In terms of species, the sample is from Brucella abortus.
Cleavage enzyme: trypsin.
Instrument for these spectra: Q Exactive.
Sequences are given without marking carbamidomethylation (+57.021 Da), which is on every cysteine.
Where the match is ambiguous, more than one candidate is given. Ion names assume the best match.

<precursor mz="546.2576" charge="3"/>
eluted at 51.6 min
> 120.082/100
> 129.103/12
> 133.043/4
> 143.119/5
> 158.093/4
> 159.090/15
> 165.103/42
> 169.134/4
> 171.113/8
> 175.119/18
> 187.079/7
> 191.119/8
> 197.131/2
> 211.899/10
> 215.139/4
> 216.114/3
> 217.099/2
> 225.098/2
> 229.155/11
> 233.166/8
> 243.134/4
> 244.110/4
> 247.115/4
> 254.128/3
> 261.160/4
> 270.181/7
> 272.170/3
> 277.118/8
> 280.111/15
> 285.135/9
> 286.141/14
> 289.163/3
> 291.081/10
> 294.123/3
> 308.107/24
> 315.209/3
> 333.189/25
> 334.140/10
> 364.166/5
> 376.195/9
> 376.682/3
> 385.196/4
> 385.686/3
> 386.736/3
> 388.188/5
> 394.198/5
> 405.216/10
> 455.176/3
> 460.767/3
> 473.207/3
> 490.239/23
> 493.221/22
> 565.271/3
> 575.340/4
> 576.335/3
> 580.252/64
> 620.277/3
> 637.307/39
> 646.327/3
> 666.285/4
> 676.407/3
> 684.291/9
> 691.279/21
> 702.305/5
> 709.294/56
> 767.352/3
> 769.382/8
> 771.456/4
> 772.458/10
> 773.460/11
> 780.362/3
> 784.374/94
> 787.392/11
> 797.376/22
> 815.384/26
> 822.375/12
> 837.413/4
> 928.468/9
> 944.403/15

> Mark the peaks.
120.082 immonium F
133.043 immonium C(cam)
158.093 y1-17
159.090 immonium W
175.119 y1
215.139 int. LE-28
216.114 a2
225.098 int. HS
243.134 int. LE
244.110 b2
247.115 y4(2+)
285.135 int. FH
333.189 y3
493.221 y4
580.252 y5
684.291 b6-18
691.279 y6-18
702.305 b6
709.294 y6
787.392 a7
797.376 b7-18
815.384 b7
822.375 y7
928.468 b8

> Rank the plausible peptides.
GWFHSSLLESCGTR
Posterior probability: 99%

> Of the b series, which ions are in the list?
b2, b6, b7 and b8.

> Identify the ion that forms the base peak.
m/z 120.082 corresponds to immonium F, i.e. the immonium ion of phenylalanine.

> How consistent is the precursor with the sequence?
m/z (calc) = 546.2561; error = +2.8 ppm.

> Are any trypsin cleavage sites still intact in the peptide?
No missed sites.